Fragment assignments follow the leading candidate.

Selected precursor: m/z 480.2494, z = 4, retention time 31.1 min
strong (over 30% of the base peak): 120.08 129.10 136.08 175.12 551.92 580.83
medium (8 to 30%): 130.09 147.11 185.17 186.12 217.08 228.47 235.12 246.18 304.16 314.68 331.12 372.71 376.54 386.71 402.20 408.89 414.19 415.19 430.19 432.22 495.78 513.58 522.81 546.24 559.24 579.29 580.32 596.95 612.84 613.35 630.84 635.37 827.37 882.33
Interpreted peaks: 147.11 is y1, 246.18 is y2, 522.81 is y9^2, 580.32 is y10^2, 630.84 is y11^2, 217.08 is b2, 331.12 is b3, 430.19 is b4, 559.24 is b5, 129.10 is y1-H2O, 130.09 is y1-NH3, 402.20 is a4
Proposed peptide: TDNVEVTDGENKEIKVK - 99%
PTMs: none | Cleavages seen: 9 of 16 | Protein: PHD finger protein 3 (PHF3, Q92576) | Location: 1510-1526 | Organism: Homo sapiens | Measured neutral mass: 1916.968 Da

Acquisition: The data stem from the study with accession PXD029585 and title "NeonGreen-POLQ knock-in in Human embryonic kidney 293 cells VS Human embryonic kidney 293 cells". Origin (species): Homo sapiens. Conditions of this sample: strain: HEK-293T; material: nuclear extract; extract: mNeonGreen-Trap immunoprecipitation. Enzyme: trypsin. Fragmentation was carried out by HCD, with Orbitrap Exploris 480 as the instrument.